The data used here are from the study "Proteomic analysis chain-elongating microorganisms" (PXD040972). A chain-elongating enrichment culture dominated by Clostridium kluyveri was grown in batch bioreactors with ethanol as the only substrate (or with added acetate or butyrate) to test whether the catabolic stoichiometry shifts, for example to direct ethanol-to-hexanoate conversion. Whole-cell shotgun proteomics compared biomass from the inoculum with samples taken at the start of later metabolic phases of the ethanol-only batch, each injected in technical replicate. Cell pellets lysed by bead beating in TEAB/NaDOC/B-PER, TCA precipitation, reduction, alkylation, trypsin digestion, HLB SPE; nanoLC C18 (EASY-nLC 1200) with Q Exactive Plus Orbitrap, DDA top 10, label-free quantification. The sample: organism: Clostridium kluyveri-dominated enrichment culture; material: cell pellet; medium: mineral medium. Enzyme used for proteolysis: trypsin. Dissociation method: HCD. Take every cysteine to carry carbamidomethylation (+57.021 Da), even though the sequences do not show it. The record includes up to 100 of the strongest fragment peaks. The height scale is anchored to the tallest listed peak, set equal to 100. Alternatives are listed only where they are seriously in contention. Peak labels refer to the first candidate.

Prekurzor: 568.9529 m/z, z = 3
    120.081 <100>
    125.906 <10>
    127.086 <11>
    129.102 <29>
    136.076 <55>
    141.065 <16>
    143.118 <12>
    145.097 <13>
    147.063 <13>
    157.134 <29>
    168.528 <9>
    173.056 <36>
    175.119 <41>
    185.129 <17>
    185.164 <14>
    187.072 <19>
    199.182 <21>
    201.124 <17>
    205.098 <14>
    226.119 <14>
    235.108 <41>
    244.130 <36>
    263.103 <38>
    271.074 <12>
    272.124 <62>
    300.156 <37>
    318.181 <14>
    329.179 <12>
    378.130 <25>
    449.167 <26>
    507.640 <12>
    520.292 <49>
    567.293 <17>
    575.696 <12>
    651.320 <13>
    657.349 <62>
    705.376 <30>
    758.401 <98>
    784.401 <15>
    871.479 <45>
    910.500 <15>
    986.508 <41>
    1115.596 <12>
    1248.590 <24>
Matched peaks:
mz,ion
175.119,y1 +R
520.292,y4 +TML
657.349,y5 +H
329.179,y5²⁺
758.401,y6 +T
871.479,y7 +I
986.508,y8 +D
567.293,y9²⁺ +F
1248.590,y10 +D
173.056,b2 +DG
272.124,b3 +V
651.320,y11-H2O²⁺
244.130,a3
157.134,int(IA-CO)
185.129,int(IA)
187.072,int(AD)
235.108,int(DF-CO)
263.103,int(DF)
300.156,int(IAD)
378.130,int(DFD)
449.167,int(ADFD)
120.081,F immonium
Proposed sequence: DGVIADFDITHTMLR with an M+1 precursor [high]
PTMs: none
Molecular formula: C74H118N20O24S
Monoisotopic mass: 1702.8349 Da
Intensity explained: 70%